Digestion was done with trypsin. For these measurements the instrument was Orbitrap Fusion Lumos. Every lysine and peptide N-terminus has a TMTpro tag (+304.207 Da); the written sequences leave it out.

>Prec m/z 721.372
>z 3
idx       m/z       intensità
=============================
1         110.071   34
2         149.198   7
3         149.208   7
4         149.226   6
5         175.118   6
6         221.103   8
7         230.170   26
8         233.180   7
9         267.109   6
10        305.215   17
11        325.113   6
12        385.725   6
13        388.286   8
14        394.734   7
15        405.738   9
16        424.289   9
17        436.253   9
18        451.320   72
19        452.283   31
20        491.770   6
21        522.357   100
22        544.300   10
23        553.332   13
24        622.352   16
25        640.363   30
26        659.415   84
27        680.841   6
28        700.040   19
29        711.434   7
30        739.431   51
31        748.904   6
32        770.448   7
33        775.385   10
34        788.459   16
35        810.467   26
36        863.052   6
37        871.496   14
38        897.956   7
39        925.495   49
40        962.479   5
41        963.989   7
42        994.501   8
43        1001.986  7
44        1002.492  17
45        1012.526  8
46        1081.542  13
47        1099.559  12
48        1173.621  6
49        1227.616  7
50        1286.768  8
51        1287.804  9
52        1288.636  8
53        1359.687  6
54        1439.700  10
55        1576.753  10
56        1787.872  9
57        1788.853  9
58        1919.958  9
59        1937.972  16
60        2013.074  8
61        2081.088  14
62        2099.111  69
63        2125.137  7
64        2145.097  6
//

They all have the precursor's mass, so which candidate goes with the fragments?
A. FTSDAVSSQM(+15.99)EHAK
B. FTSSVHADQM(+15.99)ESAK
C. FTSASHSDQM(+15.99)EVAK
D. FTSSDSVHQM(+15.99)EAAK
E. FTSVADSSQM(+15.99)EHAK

Answer: E (FTSVADSSQM(+15.99)EHAK). The b and y ions that match come to 12 for A, 5 for B, 6 for C, 5 for D and 14 for E.

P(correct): 99%
Ions assigned: 110.071 Imm-H, 267.109 EH internal, 305.215 tag ion, 385.725 y4-H2O 2+, 394.734 y4 2+, 424.289 a1, 451.320 y1, 452.283 b1, 522.357 y2, 553.332 b2, 622.352 b3-H2O, 640.363 b3, 659.415 y3, 700.040 precursor-CH4SO 3+, 711.434 a4, 739.431 b4, 770.448 y4-H2O, 788.459 y4, 810.467 b5, 871.496 y5-CH4SO, 925.495 b6, 1012.526 b7, 1081.542 b8-H2O, 1099.559 b8, 1173.621 y8-CH4SO, 1227.616 b9, 1359.687 y10-CH4SO, 1439.700 b11-CH4SO, 1576.753 b12-CH4SO